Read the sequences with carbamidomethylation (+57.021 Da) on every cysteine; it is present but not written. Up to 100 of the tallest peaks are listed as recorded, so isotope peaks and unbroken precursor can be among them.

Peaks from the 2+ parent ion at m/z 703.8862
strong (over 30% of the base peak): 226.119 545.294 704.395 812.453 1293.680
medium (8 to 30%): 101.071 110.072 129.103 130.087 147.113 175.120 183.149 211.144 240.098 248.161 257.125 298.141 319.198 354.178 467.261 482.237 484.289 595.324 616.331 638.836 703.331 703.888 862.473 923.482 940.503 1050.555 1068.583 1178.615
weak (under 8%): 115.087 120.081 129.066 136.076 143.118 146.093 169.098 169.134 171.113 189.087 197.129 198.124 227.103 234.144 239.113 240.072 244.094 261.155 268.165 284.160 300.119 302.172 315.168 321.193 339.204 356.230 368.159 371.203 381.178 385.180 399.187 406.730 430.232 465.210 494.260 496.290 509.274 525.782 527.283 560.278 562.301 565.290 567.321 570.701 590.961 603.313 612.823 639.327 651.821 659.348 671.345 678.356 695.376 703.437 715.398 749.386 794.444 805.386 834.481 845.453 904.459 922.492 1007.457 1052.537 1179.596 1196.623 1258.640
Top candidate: LPQQQPVAPEATK
P(correct): 99%
Formula: C62H103N17O20
Theoretical neutral mass: 1405.7565 Da
Matched intensity: 73%
Bonds covered: 11 of 12
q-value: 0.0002
Organism: Trypanosoma brucei
Fragment annotation: 147.113 = y1 +K, 248.161 = y2 +T, 319.198 = y3 +A, 545.294 = y5 +PE, 616.331 = y6 +A, 715.398 = y7 +V, 812.453 = y8 +P, 406.730 = y8^2, 940.503 = y9 +Q, 1196.623 = y11 +QQ, 1293.680 = y12 +P, 211.144 = b2 +LP, 339.204 = b3 +Q, 467.261 = b4 +Q, 595.324 = b5 +Q, 862.473 = b8 +PVA, 129.103 = y1-H2O, 130.087 = y1-NH3, 302.172 = y3-NH3, 430.232 = y4-H2O, 527.283 = y5-H2O, 794.444 = y8-H2O, 922.492 = y9-H2O, 923.482 = y9-NH3, 1050.555 = y10-H2O, 525.782 = y10-H2O^2, 1178.615 = y11-H2O, 1179.596 = y11-NH3, 638.836 = y12-NH3^2, 321.193 = b3-H2O, 845.453 = b8-NH3, 183.149 = a2, 567.321 = a5, 834.481 = a8, 695.376 = precursor-NH3^2, 703.888 = precursor^2, 143.118 = int(VA-CO), 169.098 = int(AP), 169.134 = int(PV-CO), 171.113 = int(VA), 197.129 = int(PV), 198.124 = int(PQ-CO), 226.119 = int(PQ), 227.103 = int(PE), 257.125 = int(QQ), 268.165 = int(PVA), 298.141 = int(APE), 354.178 = int(PQQ), 399.187 = int(PEAT), 482.237 = int(PQQQ), 494.260 = int(PVAPE), 678.356 = int(PQQQPV), 101.071 = Imm-Q

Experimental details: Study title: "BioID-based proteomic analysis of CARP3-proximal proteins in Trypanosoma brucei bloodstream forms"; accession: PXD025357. The biological material was derived from Trypanosoma brucei. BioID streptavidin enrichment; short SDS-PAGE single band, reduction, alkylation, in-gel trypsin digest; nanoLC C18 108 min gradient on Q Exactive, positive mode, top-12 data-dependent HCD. The proteins had been digested by trypsin. MS used: Q Exactive. These are deconvoluted peaks, so an ion of higher charge, the precursor included, can appear at its 1+ m/z.